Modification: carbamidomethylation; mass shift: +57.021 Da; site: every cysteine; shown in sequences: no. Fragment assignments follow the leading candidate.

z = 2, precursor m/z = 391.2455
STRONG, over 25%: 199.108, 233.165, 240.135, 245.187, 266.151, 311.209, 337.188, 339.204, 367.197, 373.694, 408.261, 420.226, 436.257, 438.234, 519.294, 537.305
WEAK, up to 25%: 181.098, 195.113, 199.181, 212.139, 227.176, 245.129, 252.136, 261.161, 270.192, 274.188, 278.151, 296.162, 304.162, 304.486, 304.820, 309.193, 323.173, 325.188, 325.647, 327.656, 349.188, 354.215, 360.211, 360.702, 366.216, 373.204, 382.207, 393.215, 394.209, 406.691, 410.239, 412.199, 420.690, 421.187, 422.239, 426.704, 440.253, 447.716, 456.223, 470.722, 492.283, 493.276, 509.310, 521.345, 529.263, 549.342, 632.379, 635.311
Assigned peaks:
y2 +LL 245.187
b2 +TP 199.108
b3 +P 296.162
b4 +A 367.197
b5 +A 438.234
b6 +V 537.305
y2-18 227.176
b2-18 181.098
b3-18 278.151
b4-18 349.188
b5-18 420.226
b6-18 519.294
b7-18 632.379
a4 339.204
a5 410.239
a6 509.310
internal PAA 240.135
internal PPA 266.151
internal PPAA 337.188
internal PPAAV 436.257
internal PPAAVL 549.342
Leading candidate: TPPAAVLL
How sure: 0.95
Bonds covered: 5 of 7

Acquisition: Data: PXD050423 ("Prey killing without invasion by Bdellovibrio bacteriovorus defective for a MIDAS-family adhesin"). Proteomics of empty E. coli prey bdelloplasts left after predation by a Bdellovibrio bacteriovorus mutant lacking the MIDAS adhesin gene bd0875. The aim was to show that predator proteins secreted during failed invasion remain in the dead prey. A single enriched sample was analysed. Digestion of the proteins employed trypsin. Acquired on Q Exactive with HCD.